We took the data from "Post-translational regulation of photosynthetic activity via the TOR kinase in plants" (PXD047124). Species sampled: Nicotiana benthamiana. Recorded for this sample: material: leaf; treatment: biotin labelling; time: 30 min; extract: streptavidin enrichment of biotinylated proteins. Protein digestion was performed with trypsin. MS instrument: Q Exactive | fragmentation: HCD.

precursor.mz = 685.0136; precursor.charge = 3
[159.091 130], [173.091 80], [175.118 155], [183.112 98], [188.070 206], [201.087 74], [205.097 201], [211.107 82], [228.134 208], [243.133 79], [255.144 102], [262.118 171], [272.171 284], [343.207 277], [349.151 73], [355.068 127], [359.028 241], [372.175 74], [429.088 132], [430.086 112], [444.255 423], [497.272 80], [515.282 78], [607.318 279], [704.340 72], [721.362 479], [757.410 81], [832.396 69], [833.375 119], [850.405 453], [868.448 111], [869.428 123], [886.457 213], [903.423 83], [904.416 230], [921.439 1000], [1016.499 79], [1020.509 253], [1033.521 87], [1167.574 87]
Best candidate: LNSTVLEEFVAENYTAPR
Probability correct: 99%
Modifications: none
Calculated mass: 2052.0164 Da
Explained intensity: 80%
Peaks accounted for: internal TA = 173.091, y1 = 175.118, internal AE = 201.087, b2-NH3 = 211.107, b2 = 228.134, internal LE = 243.133, y2-NH3 = 255.144, y2 = 272.171, y3 = 343.207, internal LEE = 372.175, y4 = 444.255, b5-H2O = 497.272, b5 = 515.282, y5 = 607.318, y6-NH3 = 704.340, y6 = 721.362, b7 = 757.410, y7-H2O = 832.396, y7-NH3 = 833.375, y7 = 850.405, b8-H2O = 868.448, b8-NH3 = 869.428, b8 = 886.457, y8-H2O = 903.423, y8-NH3 = 904.416, y8 = 921.439, b9-NH3 = 1016.499, y9 = 1020.509, b9 = 1033.521, y10 = 1167.574